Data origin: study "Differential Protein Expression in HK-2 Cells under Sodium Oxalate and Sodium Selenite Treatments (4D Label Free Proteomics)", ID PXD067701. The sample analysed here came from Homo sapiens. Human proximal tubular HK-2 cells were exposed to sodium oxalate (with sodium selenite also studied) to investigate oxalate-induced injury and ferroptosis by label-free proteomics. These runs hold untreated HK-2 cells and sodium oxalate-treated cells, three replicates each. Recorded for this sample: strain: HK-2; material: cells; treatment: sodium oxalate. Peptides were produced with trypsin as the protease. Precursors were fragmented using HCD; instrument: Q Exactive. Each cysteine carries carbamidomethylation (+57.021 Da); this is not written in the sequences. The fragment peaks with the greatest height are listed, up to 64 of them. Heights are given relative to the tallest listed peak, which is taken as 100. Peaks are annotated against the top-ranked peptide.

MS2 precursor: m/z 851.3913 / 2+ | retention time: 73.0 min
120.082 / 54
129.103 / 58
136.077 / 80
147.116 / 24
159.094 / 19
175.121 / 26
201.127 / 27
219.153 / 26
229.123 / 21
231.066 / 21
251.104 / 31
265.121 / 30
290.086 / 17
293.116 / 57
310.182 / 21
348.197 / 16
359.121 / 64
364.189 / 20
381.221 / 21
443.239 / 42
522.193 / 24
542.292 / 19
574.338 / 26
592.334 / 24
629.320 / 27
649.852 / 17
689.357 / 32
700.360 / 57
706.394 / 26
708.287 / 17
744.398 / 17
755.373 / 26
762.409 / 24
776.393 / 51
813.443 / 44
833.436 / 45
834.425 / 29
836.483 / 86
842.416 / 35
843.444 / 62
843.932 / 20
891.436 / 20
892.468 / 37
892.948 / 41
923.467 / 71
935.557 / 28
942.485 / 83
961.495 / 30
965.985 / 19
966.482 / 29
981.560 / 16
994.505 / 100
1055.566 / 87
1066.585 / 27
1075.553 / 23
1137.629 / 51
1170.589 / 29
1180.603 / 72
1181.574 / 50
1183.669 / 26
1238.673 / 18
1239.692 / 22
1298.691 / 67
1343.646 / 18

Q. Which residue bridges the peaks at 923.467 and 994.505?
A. The match is alanine (A): gap 71.038, residue mass 71.037.

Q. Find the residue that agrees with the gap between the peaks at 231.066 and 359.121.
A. It works out to 128.055, which fits glutamine (Q) (residue mass 128.059).

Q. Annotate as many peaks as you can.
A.
| m/z | ion |
|---|---|
| 994.505 | y9 |
| 136.077 | Y immonium |
| 1180.603 | y10 |
| 923.467 | y8 |
| 359.121 | b3 |
| 120.082 | F immonium |
| 776.393 | y7 |
| 443.239 | y4-H2O |
| 689.357 | y6 |
| 574.338 | y5 |
| 175.121 | y1 |
| 522.193 | b4 |
| 231.066 | b2 |
| 159.094 | W immonium |
| 1343.646 | y11 |

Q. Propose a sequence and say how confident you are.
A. DDQYWAFSDIQTGR
Probability: 0.99
Lower-ranked matches: n/a

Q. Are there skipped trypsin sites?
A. Zero missed sites.

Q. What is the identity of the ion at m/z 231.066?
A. Ion: b2. m/z: 231.066. Corresponds to the first 2 residues (DD), charge 1+.